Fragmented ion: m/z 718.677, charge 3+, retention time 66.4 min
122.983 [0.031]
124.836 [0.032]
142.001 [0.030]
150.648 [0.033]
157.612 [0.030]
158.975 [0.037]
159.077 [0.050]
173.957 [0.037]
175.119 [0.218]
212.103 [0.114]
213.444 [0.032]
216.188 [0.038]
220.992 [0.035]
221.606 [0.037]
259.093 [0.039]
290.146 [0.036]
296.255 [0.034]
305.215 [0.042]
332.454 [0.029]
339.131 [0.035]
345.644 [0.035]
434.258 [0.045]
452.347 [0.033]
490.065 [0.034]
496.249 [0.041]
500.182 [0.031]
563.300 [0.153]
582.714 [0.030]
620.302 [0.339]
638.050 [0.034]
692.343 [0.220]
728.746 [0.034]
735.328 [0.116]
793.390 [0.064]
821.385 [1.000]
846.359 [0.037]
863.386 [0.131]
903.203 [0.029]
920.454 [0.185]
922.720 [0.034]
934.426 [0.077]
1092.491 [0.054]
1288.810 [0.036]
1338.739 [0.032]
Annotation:
159.077	internal-AS
175.119	y(1)
259.093	internal-EE
290.146	y(2)
305.215	intact tag
434.258	b(1)
563.300	b(2)
620.302	y(6)
692.343	b(3)
735.328	y(7)
793.390	a(4)
821.385	b(4)
846.359	y(8)-NH3
863.386	y(8)
920.454	b(5)
934.426	y(9)
1092.491	y(11)
Ranked matches: {"(+304.21)-EEEEVAASAAQDTGATDR": 0.99}
Modified residues: a TMTpro tag on the N-terminus; Intensity explained: 74%; Bond coverage: 12 of 17; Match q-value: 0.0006; Protein match: SLIT and NTRK-like family, member 3 (Slitrk3, D4A062); Residues: 760-777; Protein's organism: Rattus norvegicus; Measured neutral mass: 2153.009 Da

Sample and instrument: In terms of species, the sample is from Rattus norvegicus. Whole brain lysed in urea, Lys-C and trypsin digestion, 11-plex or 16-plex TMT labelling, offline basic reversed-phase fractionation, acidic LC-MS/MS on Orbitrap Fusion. Sample details: material: whole brain. Enzymatic digestion was performed using trypsin. Spectra were recorded on Orbitrap Fusion using HCD fragmentation.